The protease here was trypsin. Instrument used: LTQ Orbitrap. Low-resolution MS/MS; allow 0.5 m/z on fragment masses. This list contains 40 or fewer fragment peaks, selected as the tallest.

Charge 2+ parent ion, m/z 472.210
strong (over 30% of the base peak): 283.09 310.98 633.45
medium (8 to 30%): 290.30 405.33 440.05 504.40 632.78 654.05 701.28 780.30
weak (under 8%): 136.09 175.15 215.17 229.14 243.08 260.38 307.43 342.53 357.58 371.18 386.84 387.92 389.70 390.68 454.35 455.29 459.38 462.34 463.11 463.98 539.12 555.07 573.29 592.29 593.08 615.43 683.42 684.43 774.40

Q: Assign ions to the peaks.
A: 175.15 y(1), 283.09 a(2), 290.30 y(2), 310.98 b(2), 405.33 y(3), 440.05 b(3), 463.11 precursor-H2O^2, 504.40 y(4), 539.12 b(4), 615.43 y(5)-H2O, 633.45 y(5), 654.05 b(5), 780.30 y(6)

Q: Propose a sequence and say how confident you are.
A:
1. YFEVDDR 0.99

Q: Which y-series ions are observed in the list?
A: y1, y2, y3, y4, y5 and y6.